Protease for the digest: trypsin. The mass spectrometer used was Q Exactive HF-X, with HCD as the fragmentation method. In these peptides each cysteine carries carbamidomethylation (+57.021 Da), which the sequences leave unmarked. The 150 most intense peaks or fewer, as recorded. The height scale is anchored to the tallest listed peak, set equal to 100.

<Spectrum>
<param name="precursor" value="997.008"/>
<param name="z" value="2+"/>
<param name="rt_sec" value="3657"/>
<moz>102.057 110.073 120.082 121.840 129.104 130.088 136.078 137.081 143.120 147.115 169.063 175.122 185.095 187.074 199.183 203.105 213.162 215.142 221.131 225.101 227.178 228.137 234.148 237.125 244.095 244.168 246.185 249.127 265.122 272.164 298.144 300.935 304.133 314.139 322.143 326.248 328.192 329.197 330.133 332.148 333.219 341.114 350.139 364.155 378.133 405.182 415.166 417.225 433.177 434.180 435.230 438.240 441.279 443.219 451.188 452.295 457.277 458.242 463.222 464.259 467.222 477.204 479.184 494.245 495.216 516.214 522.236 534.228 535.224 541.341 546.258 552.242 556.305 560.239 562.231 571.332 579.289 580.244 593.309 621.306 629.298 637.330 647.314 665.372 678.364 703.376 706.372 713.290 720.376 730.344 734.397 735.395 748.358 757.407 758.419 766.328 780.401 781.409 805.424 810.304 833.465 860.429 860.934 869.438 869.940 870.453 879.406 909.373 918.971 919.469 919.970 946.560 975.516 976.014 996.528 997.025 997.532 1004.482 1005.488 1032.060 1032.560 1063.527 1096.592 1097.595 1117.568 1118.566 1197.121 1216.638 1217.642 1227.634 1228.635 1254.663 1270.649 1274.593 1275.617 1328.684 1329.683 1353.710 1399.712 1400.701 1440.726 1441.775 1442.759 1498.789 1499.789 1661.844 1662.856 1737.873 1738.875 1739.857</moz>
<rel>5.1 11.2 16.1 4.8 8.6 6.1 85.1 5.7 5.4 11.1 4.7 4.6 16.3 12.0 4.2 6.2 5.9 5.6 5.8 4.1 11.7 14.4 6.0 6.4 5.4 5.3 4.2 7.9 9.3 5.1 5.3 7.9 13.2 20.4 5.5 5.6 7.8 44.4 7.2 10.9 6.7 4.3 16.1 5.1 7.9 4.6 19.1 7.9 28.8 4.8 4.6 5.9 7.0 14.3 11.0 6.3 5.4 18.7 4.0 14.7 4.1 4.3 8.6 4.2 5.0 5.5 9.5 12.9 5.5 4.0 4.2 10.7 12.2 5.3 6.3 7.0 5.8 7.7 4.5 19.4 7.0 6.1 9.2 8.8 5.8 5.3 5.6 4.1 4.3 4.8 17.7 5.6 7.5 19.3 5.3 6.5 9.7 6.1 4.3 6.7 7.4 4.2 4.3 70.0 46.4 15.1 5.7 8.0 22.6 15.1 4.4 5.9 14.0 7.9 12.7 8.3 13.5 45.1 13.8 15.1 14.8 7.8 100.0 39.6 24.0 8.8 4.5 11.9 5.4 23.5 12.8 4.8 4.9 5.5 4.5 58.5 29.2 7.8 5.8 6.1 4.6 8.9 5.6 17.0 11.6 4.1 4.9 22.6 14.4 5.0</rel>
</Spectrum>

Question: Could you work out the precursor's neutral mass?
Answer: Computed: 1992.001 Da. Method: (m/z − 1.00728) × 2.

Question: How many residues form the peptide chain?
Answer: Number of residues: 17.

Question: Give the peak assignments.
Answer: y1 (175.122) | y3 (329.197) | y4 (458.242) | y5 (571.332) | y6 (757.407) | y9 (1096.592) | y10 (1227.634) | y11 (1328.684) | y12 (1441.775) | y13 (1498.789) | y14 (1661.844) | b2 (203.105) | b3 (332.148) | b4 (495.216) | b5 (552.242) | b2-H2O (185.095) | b3-H2O (314.139) | b4-H2O (477.204) | b5-H2O (534.228) | b6-H2O (647.314) | b7-H2O (748.358) | b8-H2O (879.406) | a4 (467.222) | int(GIT) (272.164) | int(YGIT) (435.230) | int(EYGI) (463.222) | E immonium (102.057) | Y immonium (136.078) | Y immonium isotope (137.081) | y9 isotope (1097.595) | y10 isotope (1228.635) | y11 isotope (1329.683) | y13 isotope (1499.789) | y14 isotope (1662.856)

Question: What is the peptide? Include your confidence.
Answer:
#1 TTEYGITMPEIWIEPGR	very high
Likely interfering peptide: EGYTFDDVLLVPAESHVLPNDVDMSVK [z=3] - y1 (147.115) | b2 (187.074) | y2 (246.185) | y3 (333.219) | b3 (350.139) | b4 (451.188) | y4 (464.259) | y5 (579.289) | b6 (713.290) | y9 (1004.482) | y10 (1117.568) | y11 (1216.638) | y13 (1440.726) | y16 (1737.873)